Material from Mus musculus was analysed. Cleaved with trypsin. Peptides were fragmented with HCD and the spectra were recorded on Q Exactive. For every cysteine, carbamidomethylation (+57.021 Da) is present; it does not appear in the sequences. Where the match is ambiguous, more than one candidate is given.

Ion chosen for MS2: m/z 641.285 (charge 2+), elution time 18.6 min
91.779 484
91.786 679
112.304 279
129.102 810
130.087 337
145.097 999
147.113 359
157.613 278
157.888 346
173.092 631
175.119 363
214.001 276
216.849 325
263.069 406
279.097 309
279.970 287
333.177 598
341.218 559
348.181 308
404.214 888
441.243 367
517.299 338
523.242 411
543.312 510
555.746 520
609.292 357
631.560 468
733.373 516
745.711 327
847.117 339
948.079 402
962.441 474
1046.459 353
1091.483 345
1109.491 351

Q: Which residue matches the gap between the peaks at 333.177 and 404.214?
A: Gap of 71.037 observed, consistent with residue mass 71.037 for alanine (A).

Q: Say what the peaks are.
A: y1 +K = 147.113, y3 +GE = 333.177, y4 +A = 404.214, y5 +I = 517.299, y7 +SE = 733.373, y9 +DN = 962.441, y10 +M(ox) = 1109.491, b2 +TA = 173.092, y1-H2O = 129.102, y1-NH3 = 130.087, y10-H2O = 1091.483, a2 = 145.097

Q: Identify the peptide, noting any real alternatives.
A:
- TAM(ox)DNSEIAGEK	very high, 99%

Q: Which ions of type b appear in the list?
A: b2.